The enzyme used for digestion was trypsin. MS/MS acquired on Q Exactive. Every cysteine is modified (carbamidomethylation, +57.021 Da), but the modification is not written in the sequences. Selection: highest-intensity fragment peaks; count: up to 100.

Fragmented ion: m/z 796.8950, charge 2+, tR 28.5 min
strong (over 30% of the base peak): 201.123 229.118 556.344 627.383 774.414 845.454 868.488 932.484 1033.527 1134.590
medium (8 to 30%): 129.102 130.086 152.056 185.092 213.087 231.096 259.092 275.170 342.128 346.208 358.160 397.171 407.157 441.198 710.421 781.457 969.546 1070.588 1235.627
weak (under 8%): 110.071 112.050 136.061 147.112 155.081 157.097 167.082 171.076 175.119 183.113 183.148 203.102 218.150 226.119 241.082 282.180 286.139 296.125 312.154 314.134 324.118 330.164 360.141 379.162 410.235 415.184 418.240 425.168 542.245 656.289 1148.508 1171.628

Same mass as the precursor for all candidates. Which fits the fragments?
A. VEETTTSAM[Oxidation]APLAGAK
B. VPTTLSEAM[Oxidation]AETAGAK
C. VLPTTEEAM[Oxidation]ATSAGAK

A: VEETTTSAM[Oxidation]APLAGAK. For the b and y ions, the match counts are 13 for A, 4 for B and 4 for C.

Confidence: confident, 99%
Peaks accounted for: 129.102 [y1-H2O], 130.086 [y1-NH3], 147.112 [y1], 185.092 [int. TT-H2O], 201.123 [a2], 203.102 [int. TT], 213.087 [int. ET-H2O], 218.150 [y2], 229.118 [b2], 231.096 [int. ET], 241.082 [int. EE-H2O], 259.092 [int. EE], 275.170 [y3], 282.180 [int. APL], 330.164 [a3], 342.128 [int. EET-H2O], 346.208 [y4], 358.160 [b3], 360.141 [int. EET], 407.157 [int. TSAM[Oxidation]], 441.198 [b4-H2O], 542.245 [b5-H2O], 556.344 [y6], 627.383 [y7], 710.421 [y8-CH4SO], 774.414 [y8], 781.457 [y9-CH4SO], 845.454 [y9], 868.488 [y10-CH4SO], 932.484 [y10], 1033.527 [y11], 1070.588 [y12-CH4SO], 1171.628 [y13-CH4SO], 1235.627 [y13]